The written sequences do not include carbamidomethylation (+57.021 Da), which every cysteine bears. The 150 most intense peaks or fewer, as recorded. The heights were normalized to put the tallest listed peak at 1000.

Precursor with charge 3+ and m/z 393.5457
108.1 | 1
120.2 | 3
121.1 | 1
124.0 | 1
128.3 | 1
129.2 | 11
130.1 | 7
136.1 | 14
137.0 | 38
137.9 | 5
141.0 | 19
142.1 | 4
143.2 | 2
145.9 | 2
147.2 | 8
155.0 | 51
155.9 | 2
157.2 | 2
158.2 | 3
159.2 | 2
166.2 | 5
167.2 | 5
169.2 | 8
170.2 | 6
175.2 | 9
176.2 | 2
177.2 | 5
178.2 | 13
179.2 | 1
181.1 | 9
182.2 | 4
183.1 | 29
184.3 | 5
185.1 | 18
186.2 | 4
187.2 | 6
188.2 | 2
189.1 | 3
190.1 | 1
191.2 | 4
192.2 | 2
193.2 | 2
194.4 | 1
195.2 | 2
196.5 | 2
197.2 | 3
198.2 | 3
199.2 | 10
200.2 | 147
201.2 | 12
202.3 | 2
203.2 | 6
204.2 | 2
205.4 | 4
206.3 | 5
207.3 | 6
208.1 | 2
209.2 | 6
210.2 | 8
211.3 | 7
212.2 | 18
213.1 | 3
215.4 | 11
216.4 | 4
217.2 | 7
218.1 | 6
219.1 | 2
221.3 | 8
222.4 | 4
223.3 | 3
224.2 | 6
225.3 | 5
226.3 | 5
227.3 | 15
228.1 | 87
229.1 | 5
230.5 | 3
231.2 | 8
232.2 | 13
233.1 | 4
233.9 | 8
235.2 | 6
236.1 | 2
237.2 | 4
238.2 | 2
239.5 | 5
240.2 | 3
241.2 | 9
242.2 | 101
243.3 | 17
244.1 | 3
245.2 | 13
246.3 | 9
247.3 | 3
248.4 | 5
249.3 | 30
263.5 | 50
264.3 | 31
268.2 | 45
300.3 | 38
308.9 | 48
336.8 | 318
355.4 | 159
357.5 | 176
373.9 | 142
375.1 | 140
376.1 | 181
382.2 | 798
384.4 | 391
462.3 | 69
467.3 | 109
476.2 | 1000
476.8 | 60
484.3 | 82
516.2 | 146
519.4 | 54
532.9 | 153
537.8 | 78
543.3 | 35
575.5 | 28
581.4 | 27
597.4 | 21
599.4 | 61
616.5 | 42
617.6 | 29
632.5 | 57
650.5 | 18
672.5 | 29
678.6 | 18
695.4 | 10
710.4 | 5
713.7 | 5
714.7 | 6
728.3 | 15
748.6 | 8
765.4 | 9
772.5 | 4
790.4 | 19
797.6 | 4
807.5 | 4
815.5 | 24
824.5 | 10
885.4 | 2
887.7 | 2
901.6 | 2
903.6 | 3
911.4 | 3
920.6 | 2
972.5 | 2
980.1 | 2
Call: NIK[Label:13C(6)15N(2)]SEDEISK[Label:13C(6)15N(2)] (confidence 99%)
Modified residues: a heavy SILAC label on K3 and a heavy SILAC label on K10; Calculated monoisotopic mass: 1177.6161 Da; Mass error: -0.7 ppm; Bond coverage: 7 of 9; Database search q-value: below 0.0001; Protein: Uncharacterized peptidase SAV1708 (SAV1708, Q99TF5); Organism: Staphylococcus aureus; Neutral mass: 1177.615 Da
Fragment annotation: 200.2 a2, 228.1 b2, 242.2 y2, 300.3 y5^2+, 355.4 y3, 467.3 y4-17 or y8-18^2+, 476.2 y8^2+, 484.3 y4, 532.9 y9^2+, 581.4 y5-18, 599.4 y5, 815.5 y7

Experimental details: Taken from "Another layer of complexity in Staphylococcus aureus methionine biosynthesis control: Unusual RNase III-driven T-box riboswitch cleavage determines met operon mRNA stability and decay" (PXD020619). The sample was taken from Staphylococcus aureus subsp. aureus str. Newman. Experimental condition: strain: Newman; material: cells; medium: chemically defined medium without methionine; treatment: methionine addition after methionine deprivation; dose: 10 mM methionine. For digestion, trypsin was used. Fragment tolerance: 0.5 m/z.